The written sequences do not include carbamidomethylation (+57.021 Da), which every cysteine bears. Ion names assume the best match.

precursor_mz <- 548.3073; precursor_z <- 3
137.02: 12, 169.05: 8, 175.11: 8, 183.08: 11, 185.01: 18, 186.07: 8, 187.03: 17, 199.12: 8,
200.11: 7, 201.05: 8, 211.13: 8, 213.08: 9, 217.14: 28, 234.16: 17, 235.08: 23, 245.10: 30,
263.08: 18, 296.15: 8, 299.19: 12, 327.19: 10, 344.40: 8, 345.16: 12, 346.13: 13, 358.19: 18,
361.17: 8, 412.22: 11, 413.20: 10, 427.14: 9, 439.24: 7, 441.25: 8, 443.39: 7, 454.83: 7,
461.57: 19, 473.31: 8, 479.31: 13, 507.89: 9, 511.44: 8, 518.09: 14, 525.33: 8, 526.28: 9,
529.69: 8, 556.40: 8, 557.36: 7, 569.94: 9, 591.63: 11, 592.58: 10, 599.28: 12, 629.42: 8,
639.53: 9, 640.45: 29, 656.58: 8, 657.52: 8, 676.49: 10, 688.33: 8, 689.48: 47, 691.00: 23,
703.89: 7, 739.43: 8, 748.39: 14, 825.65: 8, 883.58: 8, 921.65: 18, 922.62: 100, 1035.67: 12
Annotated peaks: 479.31 -> y(3) +FFR[Label:13C(6)15N(4)] | 689.48 -> y(5) +PL | 825.65 -> y(6) +K[Label:13C(6)15N(2)] | 922.62 -> y(7) +P | 1035.67 -> y(8) +L | 640.45 -> y(10)++ +PF | 691.00 -> y(11)++ +T | 748.39 -> y(12)++ +D | 263.08 -> b(2) +FD | 361.17 -> b(6)++ | 526.28 -> b(9)++ +PK[Label:13C(6)15N(2)]P | 656.58 -> b(11)++ +LF | 739.43 -> y(12)-H2O++ | 245.10 -> b(2)-H2O | 235.08 -> a(2) | 346.13 -> b(3)-H2O or y(8)+++
Sequence: FDTPFLPK[Label:13C(6)15N(2)]PLFFR[Label:13C(6)15N(4)] (0.99)
Formula: C71[13C]12H117N11[15N]6O17; Theoretical neutral mass: 1641.9038 Da; Explained intensity: 42%; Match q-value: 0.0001; Source protein: Ribosomal RNA processing protein 1 homolog B (RRP1B, Q14684); Species: Homo sapiens; Measured neutral mass: 1641.900 Da

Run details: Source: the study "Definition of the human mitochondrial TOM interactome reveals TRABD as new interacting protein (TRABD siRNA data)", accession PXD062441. Origin (species): Homo sapiens. SILAC-labelled HEK293 Flp-In T-REx cells, siRNA knockdown for 72 h, equal lysate amounts mixed, urea lysis, reduction/alkylation, tryptic in-solution digestion; Vanquish Neo UHPLC coupled to Orbitrap Ascend Tribrid. Recorded for this sample: strain: HEK293 Flp-In T-REx; material: whole cell lysate; medium: SILAC DMEM high glucose with 10% dialyzed FBS; time: 72 h after siRNA transfection; silac mix: TRABD siRNA versus non-targeting siRNA. Enzyme used for proteolysis: trypsin. These are HCD spectra acquired on Orbitrap Ascend. Low-resolution MS/MS; allow 0.5 m/z on fragment masses.